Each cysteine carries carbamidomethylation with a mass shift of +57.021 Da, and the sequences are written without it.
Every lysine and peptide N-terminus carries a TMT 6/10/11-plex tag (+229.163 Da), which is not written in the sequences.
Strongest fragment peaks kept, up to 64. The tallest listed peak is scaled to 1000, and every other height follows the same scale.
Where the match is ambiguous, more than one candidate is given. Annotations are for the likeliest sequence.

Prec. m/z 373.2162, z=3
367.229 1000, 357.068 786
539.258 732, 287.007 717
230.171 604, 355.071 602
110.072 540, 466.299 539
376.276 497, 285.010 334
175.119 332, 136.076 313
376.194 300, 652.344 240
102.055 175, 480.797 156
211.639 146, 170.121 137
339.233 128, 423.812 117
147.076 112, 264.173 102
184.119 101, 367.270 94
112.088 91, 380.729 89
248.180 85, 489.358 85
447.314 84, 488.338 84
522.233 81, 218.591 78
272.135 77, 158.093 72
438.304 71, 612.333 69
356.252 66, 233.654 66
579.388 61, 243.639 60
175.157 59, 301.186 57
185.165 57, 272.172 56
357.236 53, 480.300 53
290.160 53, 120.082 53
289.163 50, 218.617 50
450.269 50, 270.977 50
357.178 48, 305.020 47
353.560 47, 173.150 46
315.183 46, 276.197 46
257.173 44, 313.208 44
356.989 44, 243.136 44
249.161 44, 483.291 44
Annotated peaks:
- imm. H, 110.072
- imm. R-NH3, 112.088
- imm. Y, 136.076
- y1-NH3, 158.093
- y1, 175.119
- b1^2, 184.119
- cleaved tag, 230.171
- b2^2, 233.654
- y2-NH3, 272.135
- y2, 289.163
- a1, 339.233
- b1, 367.229
- y3, 376.194
- a2, 438.304
- b2, 466.299
- y4-NH3, 522.233
- y4, 539.258
- b3, 579.388
- y5, 652.344
Rank 1: HVLYSNR, probability 0.99
Monoisotopic mass: 1116.6243 Da; Explained intensity: 48%; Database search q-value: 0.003; Stretches of unproven order: none

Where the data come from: Species of origin: Rattus norvegicus. Sample conditions: material: adenohypophysis; multiplexed conditions: negative control and GnRH (gonadorelin) treated. Protease: trypsin. Mass spectrometer: Q Exactive HF. Fragmentation method: HCD.